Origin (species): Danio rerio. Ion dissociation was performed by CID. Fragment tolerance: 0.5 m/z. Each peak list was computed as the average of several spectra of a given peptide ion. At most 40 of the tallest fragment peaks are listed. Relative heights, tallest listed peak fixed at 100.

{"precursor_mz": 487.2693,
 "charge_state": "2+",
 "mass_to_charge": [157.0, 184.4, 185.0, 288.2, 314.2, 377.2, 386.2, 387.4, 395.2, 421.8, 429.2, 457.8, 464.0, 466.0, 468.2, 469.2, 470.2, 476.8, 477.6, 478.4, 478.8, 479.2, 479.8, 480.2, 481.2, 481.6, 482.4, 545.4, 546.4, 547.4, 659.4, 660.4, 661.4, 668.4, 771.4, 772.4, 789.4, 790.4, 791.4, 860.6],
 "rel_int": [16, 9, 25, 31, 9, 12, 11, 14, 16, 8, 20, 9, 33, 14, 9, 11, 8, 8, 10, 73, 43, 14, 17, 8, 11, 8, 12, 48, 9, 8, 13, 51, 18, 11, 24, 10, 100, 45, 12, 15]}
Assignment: LAEDGTVLR [confident]
Molecular formula: C41H72N12O15
Theoretical neutral mass: 972.5240 Da
Explained intensity: 63%
Residues whose order the peaks leave open: G5-T6, L8-R9
What each peak is: 789.4 (y7); 478.4 (precursor-H2O++); 660.4 (y6); 545.4 (y5); 790.4 (y7 isotope); 288.2 (y2); 185.0 (b2); 771.4 (y7-H2O or a8); 429.2 (b4); 661.4 (y6 isotope); 395.2 (y7++); 860.6 (y8); 387.4 (y3); 668.4 (b7-H2O); 314.2 (b3); 468.2 (b5-H2O); 546.4 (y5 isotope)